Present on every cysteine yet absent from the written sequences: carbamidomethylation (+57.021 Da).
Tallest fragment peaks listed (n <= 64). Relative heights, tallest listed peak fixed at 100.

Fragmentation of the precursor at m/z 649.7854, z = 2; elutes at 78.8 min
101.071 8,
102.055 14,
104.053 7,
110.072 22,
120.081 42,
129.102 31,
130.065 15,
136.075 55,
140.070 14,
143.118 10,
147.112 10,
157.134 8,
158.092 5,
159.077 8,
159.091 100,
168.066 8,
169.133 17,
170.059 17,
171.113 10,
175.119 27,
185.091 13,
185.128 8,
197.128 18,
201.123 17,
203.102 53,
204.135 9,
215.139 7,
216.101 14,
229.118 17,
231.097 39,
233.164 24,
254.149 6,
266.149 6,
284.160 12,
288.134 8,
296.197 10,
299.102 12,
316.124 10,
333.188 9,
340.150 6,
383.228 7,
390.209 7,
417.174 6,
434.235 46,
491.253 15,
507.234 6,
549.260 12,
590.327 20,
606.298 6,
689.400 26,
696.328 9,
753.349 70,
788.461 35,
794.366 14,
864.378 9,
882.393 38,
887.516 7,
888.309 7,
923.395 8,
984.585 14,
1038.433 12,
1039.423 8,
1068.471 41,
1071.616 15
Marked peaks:
175.119,y1+
333.188,y3+
434.235,y4+
549.260,y5+
696.328,y6+
753.349,y7+
882.393,y8+
1068.471,y9+
231.097,b2+
417.174,b3+
158.092,y1-NH3+
340.150,y6-NH3++
864.378,y8-H2O+
203.102,a2+
159.077,TG internal
102.055,E immonium
120.081,F immonium
159.091,W immonium
Suggested sequence: TEWEGFDTGTR
Conf.: 0.99
Molecular formula: C56H79N15O21 | Backbone bonds with an ion: 8 of 10 | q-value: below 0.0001 | Order not shown by the fragments: T1-E2, G9-T10
Probably mixed in: VESPVVVVTGASR [z=2] - b2+ 229.118, y4+ 390.209, y5+ 491.253, y6+ 590.327, y8+ 788.461, y10+ 984.585, y11+ 1071.616

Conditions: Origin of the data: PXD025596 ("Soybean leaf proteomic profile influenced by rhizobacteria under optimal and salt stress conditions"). The sample was prepared from Glycine max. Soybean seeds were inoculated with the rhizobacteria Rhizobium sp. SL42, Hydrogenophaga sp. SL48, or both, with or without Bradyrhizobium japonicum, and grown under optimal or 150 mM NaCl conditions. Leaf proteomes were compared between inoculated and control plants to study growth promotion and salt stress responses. The sample: material: leaf; setting: growth chamber, vermiculite; time: 28 days after planting. Proteins were digested with trypsin. MS used: Q Exactive HF.